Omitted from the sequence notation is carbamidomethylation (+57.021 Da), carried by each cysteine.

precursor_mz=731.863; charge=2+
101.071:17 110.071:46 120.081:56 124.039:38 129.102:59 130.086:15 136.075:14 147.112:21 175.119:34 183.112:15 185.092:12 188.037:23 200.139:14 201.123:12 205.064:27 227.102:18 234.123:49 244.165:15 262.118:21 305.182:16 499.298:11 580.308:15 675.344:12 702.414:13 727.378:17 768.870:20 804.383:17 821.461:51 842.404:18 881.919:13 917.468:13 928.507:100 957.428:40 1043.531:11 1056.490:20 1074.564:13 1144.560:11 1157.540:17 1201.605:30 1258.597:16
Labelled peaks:
ion	m/z
y1 +R	175.119
y6	702.414
y8 +PE	928.507
y9 +D	1043.531
y11 +GT	1201.605
b2 +NF	262.118
a2	234.123
immonium F	120.081
Proposed sequence: NFGTDPEVTDLVR (prob. 90%)
Chemical formula: C63H99N17O23; Calculated monoisotopic mass: 1461.7100 Da; Share of listed intensity explained: 32%; Bond coverage: 5 of 12; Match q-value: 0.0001; Source protein: Carboxypeptidase D (Cpd, O89001); Position in protein: 583-595

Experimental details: Taxonomy: Mus musculus. The sample: material: whole brain; genotype: microglia-specific Grb2 knockout (Cx3cr1-Cre Grb2 fl/fl); health: hydrocephalus. The proteins were cleaved with trypsin. MS/MS on Q Exactive Plus, fragmentation by HCD.